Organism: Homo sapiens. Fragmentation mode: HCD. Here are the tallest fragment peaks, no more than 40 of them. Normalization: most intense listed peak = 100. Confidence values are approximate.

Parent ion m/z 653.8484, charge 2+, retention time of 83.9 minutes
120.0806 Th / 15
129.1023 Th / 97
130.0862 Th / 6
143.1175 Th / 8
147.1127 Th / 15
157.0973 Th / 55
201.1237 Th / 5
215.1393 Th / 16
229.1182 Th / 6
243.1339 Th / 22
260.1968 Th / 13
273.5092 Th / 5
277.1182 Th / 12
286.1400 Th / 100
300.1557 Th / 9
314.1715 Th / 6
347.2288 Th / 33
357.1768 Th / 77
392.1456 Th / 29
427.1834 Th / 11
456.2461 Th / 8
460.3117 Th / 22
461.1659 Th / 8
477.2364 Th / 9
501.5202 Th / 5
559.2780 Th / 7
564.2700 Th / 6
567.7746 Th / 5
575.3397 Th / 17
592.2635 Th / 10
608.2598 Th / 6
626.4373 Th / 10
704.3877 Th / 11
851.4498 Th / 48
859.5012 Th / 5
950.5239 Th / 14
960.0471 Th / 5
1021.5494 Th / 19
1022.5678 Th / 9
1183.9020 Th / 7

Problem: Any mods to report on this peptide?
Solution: Yes. On the peptide: carbamylation on the N-terminus.

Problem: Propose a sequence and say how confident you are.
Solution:
#1 (+43.01)-IEAVFEDLSLK 0.99

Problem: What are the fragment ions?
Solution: b2 286.1400 | a1 129.1023 | b3 357.1768 | b1 157.0973 | y7 851.4498 | y3 347.2288 | int(FED) 392.1456 | y4 460.3117 | y9 1021.5494 | y5 575.3397 | y1 147.1127 | imm F 120.0806 | y8 950.5239 | y2 260.1968 | int(FE) 277.1182 | y6 704.3877 | int(EAV) 300.1557 | b4 456.2461 | y1-NH3 130.0862 | int(DL) 229.1182 | int(LS) 201.1237

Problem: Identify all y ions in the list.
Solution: y1, y2, y3, y4, y5, y6, y7, y8 and y9.